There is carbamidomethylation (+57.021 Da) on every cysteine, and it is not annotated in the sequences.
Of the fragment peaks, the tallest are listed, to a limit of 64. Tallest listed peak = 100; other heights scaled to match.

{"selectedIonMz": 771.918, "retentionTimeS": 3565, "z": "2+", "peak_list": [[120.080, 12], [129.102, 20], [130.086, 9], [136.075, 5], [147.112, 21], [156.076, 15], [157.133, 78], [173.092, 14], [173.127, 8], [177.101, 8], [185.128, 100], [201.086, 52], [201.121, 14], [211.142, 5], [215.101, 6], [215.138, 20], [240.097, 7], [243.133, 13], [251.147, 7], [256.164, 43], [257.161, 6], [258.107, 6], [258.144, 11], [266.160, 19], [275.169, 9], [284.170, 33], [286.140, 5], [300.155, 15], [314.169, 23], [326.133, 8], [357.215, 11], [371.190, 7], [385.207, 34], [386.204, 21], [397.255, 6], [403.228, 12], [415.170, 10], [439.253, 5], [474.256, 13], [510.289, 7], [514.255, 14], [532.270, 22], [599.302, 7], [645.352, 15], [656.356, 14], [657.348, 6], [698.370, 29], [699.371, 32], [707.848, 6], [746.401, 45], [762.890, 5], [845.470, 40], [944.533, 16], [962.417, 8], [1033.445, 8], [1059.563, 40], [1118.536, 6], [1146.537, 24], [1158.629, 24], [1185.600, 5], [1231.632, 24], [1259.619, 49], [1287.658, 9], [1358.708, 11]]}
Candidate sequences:
#1 ALAEVDVVTLEQQK [very high, 99%]
Explained intensity: 69% | Protein's organism: Mus musculus | Observed mass: 1541.821 Da
Peak labels: y1 = 147.112, y2 = 275.169, y3 = 403.228, y4 = 532.270, y5 = 645.352, y6 = 746.401, y7 = 845.470, y8 = 944.533, y9 = 1059.563, y10 = 1158.629, y12 = 1358.708, b2 = 185.128, b3 = 256.164, b4 = 385.207, b6 = 599.302, b7 = 698.370, y1-H2O = 129.102, y1-NH3 = 130.086, y2-H2O = 257.161, y2-NH3 = 258.144, y3-NH3 = 386.204, y4-H2O = 514.255, a2 = 157.133, int AE-CO = 173.092, int VT-CO = 173.127, int AE = 201.086, int VT = 201.121, int VD = 215.101, int TL = 215.138, int EQ-H2O = 240.097, int LE = 243.133, int EQ = 258.107, int AEV = 300.155, int LAE = 314.169, int LEQ = 371.190

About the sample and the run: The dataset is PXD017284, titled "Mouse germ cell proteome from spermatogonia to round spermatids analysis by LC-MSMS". Sample from Mus musculus. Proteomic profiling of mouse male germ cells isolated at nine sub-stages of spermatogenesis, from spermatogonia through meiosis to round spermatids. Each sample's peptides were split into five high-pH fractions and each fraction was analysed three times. Conditions of this sample: material: male germ cells; fraction: fraction 1. Peptides were generated by digestion with trypsin. Peptides were fragmented with HCD and the spectra were recorded on Q Exactive HF.